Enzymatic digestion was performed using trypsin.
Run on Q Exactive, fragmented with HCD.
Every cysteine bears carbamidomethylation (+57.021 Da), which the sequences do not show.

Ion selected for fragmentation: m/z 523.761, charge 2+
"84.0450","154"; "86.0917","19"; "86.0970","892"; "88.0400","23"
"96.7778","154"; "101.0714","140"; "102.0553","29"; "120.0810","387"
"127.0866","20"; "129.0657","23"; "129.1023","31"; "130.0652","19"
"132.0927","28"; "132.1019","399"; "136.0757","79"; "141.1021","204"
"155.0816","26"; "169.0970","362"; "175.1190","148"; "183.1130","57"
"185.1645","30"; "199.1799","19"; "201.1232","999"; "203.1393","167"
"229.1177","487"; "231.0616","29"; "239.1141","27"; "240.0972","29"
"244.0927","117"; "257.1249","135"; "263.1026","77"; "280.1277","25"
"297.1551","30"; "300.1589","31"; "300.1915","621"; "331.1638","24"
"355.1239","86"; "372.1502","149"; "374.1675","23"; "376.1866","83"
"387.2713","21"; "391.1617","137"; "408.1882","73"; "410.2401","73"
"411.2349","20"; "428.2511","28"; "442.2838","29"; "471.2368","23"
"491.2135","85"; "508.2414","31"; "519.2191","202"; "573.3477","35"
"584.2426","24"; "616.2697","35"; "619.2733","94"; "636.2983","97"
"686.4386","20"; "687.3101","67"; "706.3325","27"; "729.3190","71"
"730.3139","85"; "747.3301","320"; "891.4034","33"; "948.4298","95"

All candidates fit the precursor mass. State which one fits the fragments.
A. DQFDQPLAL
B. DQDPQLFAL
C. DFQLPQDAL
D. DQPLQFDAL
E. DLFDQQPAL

E; DLFDQQPAL.

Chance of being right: 99%
Peak annotations: [(84.0450, "imm Q-NH3"), (86.0970, "imm L/I"), (88.0400, "a1"), (101.0714, "imm Q"), (120.0810, "imm F"), (132.1019, "y1"), (141.1021, "int(PA-CO)"), (169.0970, "int(PA)"), (201.1232, "a2"), (203.1393, "y2"), (229.1177, "b2"), (244.0927, "int(DQ)"), (257.1249, "int(QQ)"), (263.1026, "int(FD)"), (297.1551, "int(QPA)"), (300.1915, "y3"), (372.1502, "int(DQQ)"), (376.1866, "b3"), (391.1617, "int(FDQ)"), (410.2401, "y4-H2O"), (428.2511, "y4"), (491.2135, "b4"), (519.2191, "int(FDQQ)"), (619.2733, "b5"), (729.3190, "b6-H2O"), (747.3301, "b6")]